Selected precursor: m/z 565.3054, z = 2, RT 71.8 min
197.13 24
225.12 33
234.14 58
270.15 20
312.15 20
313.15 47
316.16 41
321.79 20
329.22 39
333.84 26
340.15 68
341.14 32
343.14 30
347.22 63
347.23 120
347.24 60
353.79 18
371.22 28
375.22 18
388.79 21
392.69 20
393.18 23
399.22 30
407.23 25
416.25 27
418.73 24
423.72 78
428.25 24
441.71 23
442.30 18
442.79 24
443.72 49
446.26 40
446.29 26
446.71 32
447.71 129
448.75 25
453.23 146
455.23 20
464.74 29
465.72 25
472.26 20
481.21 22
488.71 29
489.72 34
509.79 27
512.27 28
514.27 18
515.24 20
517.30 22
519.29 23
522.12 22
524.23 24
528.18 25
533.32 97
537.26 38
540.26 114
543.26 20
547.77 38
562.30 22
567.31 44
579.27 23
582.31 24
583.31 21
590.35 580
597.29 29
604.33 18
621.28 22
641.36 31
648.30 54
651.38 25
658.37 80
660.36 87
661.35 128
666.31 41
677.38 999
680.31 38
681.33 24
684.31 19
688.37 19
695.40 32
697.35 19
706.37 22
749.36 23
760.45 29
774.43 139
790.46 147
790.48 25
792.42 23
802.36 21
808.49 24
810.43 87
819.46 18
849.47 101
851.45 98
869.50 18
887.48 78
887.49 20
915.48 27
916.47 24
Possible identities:
1. (pyro)-QLDLSGSVLSK | 0.99
PTMs: cyclisation to pyroglutamate on the N-terminus; Formula: C49H84N12O18; Precursor error: -5.7 ppm; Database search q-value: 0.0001; Source protein: NACHT, LRR and PYD domains-containing protein 5 (NLRP5, Q647I9); Protein positions: 684-694; Organism: Bos taurus
Interpreted peaks:
234.14 y2
347.23 y3
446.29 y4
533.32 y5
590.35 y6
677.38 y7
790.46 y8
509.79 y10(2+)
225.12 b2
340.15 b3
453.23 b4
540.26 b5
597.29 b6
329.22 y3-H2O
660.36 y7-NH3
887.49 y9-H2O
579.27 b6-H2O
666.31 b7-H2O
197.13 a2
312.15 a3
512.27 a5

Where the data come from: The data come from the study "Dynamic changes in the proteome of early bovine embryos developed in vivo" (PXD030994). The analysed material came from Bos taurus. Proteins were digested with trypsin. Acquisition was done on timsTOF Pro.